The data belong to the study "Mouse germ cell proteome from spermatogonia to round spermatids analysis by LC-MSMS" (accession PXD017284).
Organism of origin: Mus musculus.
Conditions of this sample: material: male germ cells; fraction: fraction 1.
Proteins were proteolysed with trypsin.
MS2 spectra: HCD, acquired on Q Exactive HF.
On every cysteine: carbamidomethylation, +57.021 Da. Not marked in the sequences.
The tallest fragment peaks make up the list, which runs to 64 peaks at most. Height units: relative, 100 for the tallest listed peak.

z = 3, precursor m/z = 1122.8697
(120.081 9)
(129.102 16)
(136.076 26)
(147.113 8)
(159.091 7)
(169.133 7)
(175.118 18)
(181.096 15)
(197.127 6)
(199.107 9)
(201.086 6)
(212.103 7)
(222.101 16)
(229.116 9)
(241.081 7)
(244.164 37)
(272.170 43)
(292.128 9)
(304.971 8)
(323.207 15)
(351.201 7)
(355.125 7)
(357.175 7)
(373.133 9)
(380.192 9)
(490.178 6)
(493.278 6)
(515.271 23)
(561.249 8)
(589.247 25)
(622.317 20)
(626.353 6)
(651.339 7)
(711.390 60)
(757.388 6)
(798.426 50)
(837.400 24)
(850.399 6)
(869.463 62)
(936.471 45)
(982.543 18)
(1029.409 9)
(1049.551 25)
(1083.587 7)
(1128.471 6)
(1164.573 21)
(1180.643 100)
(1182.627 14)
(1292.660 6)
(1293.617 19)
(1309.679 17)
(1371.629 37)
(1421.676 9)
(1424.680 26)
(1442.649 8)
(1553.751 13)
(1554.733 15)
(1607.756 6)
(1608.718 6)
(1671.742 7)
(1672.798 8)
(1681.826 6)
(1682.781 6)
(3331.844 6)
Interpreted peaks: 136.076 -> immonium Y; 159.091 -> immonium W; 169.133 -> internal PV-CO; 175.118 -> y(1); 181.096 -> internal PT-H2O; 197.127 -> internal PV; 199.107 -> internal PT; 229.116 -> internal LD; 272.170 -> y(2); 292.128 -> internal YQ; 355.125 -> internal DEQ-H2O; 373.133 -> internal DEQ; 380.192 -> b(3); 493.278 -> b(4); 515.271 -> y(4); 622.317 -> b(5); 711.390 -> y(6); 798.426 -> y(7); 837.400 -> b(7); 869.463 -> y(8); 936.471 -> b(8); 982.543 -> y(9); 1049.551 -> b(9); 1083.587 -> y(10); 1164.573 -> b(10); 1180.643 -> y(11); 1292.660 -> y(12)-NH3; 1293.617 -> b(11); 1309.679 -> y(12); 1421.676 -> b(12); 1553.751 -> y(14); 1681.826 -> y(15)
Best hit: LEHLESQVLDEQTYQEDEPTIASPVGWPR
ID confidence: 0.99
Modified residues: none; Elemental formula: C148H224N38O52; Theoretical neutral mass: 3365.6052 Da; Precursor error: -5.3 ppm; Matched intensity: 66%; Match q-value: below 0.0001; Protein: Transcription factor ETV6 (Etv6, P97360); Location: 430-458; Precursor neutral mass: 3365.587 Da